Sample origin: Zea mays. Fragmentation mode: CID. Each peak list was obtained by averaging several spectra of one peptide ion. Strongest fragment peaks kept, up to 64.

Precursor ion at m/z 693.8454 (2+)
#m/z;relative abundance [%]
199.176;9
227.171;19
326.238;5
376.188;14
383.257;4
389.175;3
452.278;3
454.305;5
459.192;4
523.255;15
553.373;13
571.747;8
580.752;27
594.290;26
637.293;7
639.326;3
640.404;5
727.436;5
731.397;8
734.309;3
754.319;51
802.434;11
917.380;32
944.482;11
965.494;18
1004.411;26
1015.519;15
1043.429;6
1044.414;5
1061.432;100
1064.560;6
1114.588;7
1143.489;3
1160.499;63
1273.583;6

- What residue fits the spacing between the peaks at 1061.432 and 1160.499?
  Peak-to-peak difference 99.067; matches valine (V), residue mass 99.068.

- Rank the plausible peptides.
  - ILVGSYC[Carbamidomethyl]AFSNR (prob. 99%)

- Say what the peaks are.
  a2+ at 199.176, b2+ at 227.171, b3+ at 326.238, y3+ at 376.188, b4+ at 383.257, b5-H2O+ at 452.278, y7++ at 459.192, y4+ at 523.255, y10-H2O++ at 571.747, y10++ at 580.752, y5+ at 594.290, y11++ at 637.293, y6+ at 754.319, y7+ at 917.380, y8+ at 1004.411, y9-H2O+ at 1043.429, y9-NH3+ at 1044.414, y9+ at 1061.432, y10+ at 1160.499, y11+ at 1273.583

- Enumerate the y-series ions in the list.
  y3, y4, y5, y6, y7, y8, y9, y10 and y11.

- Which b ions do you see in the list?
  b2, b3 and b4.

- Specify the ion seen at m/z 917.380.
  Identity of m/z 917.380: y7+ - the last 7 residues (YCAFSNR), charge 1+.